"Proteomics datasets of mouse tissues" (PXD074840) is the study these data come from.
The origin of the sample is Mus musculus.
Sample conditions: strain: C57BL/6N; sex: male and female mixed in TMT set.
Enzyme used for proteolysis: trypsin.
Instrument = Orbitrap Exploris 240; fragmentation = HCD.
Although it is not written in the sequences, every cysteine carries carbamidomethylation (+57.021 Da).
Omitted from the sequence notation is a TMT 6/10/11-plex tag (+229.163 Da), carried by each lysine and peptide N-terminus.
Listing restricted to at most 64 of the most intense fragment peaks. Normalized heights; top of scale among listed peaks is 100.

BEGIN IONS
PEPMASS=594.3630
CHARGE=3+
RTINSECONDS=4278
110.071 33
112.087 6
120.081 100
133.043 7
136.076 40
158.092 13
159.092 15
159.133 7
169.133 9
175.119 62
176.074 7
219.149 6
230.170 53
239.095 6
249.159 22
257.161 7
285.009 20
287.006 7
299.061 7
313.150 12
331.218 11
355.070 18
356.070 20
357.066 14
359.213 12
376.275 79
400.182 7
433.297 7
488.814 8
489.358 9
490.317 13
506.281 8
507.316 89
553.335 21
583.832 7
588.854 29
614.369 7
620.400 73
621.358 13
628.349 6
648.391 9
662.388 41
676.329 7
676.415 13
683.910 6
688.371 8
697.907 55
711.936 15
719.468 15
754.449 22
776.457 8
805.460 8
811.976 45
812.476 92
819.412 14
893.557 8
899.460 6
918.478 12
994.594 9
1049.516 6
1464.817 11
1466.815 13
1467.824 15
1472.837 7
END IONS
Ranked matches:
  EFLKEAFALVR	99%
PTMs: only the fixed ones
Molecular formula: C79[13C]8H139N17[15N]2O20
Monoisotopic mass: 1780.0653 Da
Mass error: +1.1 ppm
Explained intensity: 36%
Bond coverage: 9 of 10
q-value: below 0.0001
Residues whose order the peaks leave open: L3-K4
Peak assignments: imm(R-NH3) 112.09, imm(F) 120.08, y1-NH3 158.09, y1 175.12, tag ion 230.17, y2-NH3 257.16, a1 331.22, b1 359.21, b4++ 488.81, b2 506.28, b5++ 553.34, b6++ 588.85, b7++ 662.39, y6 676.42, b8++ 697.91, y10++ 711.94, b9++ 754.45, y7 805.46